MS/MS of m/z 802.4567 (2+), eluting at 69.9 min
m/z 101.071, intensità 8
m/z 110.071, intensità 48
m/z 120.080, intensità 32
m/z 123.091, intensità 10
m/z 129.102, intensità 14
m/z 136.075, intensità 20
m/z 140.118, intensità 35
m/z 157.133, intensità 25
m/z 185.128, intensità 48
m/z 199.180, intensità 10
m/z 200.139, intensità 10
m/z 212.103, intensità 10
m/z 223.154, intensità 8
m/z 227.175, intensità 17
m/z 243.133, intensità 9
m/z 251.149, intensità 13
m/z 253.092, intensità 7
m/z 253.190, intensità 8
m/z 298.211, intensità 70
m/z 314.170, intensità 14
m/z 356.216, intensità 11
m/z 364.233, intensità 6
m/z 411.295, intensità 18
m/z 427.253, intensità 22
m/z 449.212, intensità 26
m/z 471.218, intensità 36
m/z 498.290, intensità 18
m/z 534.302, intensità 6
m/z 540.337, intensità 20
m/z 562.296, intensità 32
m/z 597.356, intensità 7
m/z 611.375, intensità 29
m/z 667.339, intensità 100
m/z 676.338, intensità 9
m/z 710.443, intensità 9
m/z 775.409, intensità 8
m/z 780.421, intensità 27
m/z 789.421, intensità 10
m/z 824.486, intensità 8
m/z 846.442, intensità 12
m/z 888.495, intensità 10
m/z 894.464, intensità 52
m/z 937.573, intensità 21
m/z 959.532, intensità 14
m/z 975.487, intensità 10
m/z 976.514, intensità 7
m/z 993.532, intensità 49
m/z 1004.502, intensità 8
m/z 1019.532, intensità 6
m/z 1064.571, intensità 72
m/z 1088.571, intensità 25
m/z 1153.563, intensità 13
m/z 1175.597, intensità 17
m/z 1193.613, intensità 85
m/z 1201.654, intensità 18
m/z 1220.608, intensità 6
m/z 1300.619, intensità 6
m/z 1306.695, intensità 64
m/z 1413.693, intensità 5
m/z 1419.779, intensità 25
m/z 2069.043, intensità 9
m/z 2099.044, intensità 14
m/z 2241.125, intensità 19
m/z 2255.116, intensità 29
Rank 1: AIILEAVNLPVHDIS
Reliability: 99%
Mods: none
Theoretical neutral mass: 1602.8981 Da
Mass error: +0.5 ppm
Bonds covered: 9 of 14
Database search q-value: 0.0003
From protein: Neutral amino acid transporter B(0) (SLC1A5, Q95JC7)
Position in protein: 439-453
Species: Bos taurus
Fragment annotation:
110.071	imm(H)
157.133	a2
185.128	b2
199.180	int II-CO
227.175	int II
243.133	int LE
253.092	int HD
298.211	b3
314.170	int LEA
356.216	int ILE
411.295	b4
427.253	int ILEA
449.212	int PVHD
471.218	y4
540.337	b5
562.296	int PVHDI
611.375	b6
667.339	y6
710.443	b7
780.421	y7
824.486	b8
894.464	y8
937.573	b9
976.514	y9-NH3
993.532	y9
1064.571	y10
1175.597	y11-H2O
1193.613	y11
1306.695	y12
1419.779	y13

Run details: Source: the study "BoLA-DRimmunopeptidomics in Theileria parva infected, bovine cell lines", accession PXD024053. The biological material was derived from Bos taurus. The peptides were analyzed without enzymatic digestion.